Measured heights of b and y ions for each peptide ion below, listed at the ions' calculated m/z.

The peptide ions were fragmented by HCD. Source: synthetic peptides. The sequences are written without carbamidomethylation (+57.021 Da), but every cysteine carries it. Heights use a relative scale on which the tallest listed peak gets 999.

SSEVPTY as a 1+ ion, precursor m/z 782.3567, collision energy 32
  (175.071 70) (b2)
  (182.081 70) (y1)
  (283.129 300) (y2)
  (304.114 330) (b3)
  (380.182 999) (y3)
  (403.182 60) (b4)
  (479.250 40) (y4)
  (601.283 20) (b6)

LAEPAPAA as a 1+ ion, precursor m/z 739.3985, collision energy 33
  (161.092 10) (y2)
  (185.128 140) (b2)
  (258.145 999) (y3)
  (314.171 110) (b3)
  (329.182 60) (y4)
  (411.224 60) (b4)
  (426.235 290) (y5)
  (482.261 120) (b5)
  (555.277 20) (y6)
  (650.351 10) (b7)

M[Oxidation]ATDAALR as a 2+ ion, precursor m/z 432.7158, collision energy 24
  (175.119 120) (y1)
  (219.080 659) (b2)
  (288.203 140) (y2)
  (320.127 80) (b3)
  (323.680 30) (y6(2+))
  (359.240 230) (y3)
  (430.277 330) (y4)
  (435.154 30) (b4)
  (506.192 20) (b5)
  (545.304 490) (y5)
  (646.352 999) (y6)
  (717.389 270) (y7)